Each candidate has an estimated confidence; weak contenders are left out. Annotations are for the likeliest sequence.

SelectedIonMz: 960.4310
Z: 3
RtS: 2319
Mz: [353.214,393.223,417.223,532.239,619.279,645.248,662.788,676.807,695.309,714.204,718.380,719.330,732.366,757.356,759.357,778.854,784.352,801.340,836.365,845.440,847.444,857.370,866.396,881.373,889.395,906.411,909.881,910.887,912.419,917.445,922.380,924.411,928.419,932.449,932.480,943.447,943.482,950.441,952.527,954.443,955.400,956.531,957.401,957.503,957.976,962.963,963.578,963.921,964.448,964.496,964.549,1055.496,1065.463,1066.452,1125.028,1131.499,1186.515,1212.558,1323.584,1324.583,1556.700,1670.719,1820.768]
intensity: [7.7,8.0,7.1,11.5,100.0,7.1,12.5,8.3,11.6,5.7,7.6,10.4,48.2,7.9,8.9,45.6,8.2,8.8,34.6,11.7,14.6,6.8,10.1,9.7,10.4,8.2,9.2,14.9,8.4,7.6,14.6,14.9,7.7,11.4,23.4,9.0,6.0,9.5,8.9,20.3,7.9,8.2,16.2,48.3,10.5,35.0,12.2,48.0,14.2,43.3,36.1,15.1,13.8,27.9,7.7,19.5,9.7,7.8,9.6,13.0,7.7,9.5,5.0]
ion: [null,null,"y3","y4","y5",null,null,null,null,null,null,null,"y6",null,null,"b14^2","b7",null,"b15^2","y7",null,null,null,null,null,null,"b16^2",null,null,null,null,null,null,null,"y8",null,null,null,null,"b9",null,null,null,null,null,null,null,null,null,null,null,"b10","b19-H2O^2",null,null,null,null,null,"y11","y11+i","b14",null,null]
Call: VAMTHPM[Oxidation]AVTNC[Carbamidomethyl]NIDM[Oxidation]ESLISDQNR
Probability correct: 55%
Alternatives: VAM[Oxidation]THPMAVTNC[Carbamidomethyl]NIDM[Oxidation]ESLISDQNR, probability 40%
The fragments leave the site open.
Protein match: Coatomer subunit gamma (At4g34450, Q0WW26)
Protein's organism: Arabidopsis thaliana
Measured neutral mass: 2878.271 Da

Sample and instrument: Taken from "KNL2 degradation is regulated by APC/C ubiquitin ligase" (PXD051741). Sampled organism(s): Arabidopsis thaliana. Conditions of this sample: extract: IgG bead affinity purification, in-gel tryptic digest. Proteolysis: trypsin. Instrument = maXis.